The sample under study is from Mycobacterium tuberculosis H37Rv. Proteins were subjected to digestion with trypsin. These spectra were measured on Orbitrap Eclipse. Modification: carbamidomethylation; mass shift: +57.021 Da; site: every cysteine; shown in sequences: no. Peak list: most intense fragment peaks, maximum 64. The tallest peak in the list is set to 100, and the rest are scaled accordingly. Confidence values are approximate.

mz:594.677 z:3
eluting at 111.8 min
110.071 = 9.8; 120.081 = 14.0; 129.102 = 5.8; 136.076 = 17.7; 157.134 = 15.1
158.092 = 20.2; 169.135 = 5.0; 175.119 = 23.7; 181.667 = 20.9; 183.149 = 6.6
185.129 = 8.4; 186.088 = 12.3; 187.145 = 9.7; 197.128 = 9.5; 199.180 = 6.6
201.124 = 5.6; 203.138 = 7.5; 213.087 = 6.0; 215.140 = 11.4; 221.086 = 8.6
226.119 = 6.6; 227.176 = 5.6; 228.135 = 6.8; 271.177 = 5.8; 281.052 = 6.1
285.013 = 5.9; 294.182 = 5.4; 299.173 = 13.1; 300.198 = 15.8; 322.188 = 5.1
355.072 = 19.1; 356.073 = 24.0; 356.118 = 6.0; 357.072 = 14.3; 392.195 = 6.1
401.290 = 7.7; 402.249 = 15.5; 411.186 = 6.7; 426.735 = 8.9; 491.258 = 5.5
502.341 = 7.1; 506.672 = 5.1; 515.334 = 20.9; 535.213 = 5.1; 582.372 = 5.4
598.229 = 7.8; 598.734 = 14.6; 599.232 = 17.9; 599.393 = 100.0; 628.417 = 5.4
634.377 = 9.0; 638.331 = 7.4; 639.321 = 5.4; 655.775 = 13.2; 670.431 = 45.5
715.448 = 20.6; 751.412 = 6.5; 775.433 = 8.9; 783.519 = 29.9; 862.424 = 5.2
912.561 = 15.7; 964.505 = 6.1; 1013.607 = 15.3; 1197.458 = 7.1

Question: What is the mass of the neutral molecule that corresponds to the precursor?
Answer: (m/z − 1.00728) × 3 = 1781.009 Da.

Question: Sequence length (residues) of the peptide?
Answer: Number of residues: 17.

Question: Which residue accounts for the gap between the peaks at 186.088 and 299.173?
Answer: With a residue mass of 113.084, leucine or isoleucine (L/I) matches the gap of 113.085.

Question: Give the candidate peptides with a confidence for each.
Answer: NAINAATLTELAPTLLR
P(correct): 99%

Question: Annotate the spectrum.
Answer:
175.119  y(1)
401.290  y(3)
502.341  y(4)
599.393  y(5)
300.198  y(5)++
670.431  y(6)
783.519  y(7)
912.561  y(8)
1013.607  y(9)
186.088  b(2)
299.173  b(3)
582.372  y(5)-NH3
638.331  b(7)-H2O
639.321  b(7)-NH3
751.412  b(8)-H2O
158.092  a(2)
271.177  a(3)
157.134  AI-CO internal
185.129  AI internal
187.145  TL-CO internal
197.128  TL-H2O internal
199.180  LL-CO internal
215.140  TL internal
227.176  LL internal
228.135  IN internal

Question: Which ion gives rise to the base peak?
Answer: Identity of m/z 599.393: y(5) - the last 5 residues (PTLLR), charge 1+.

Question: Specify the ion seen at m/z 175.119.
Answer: m/z 175.119 is assigned as y(1), that is, the last residue (R), charge 1+.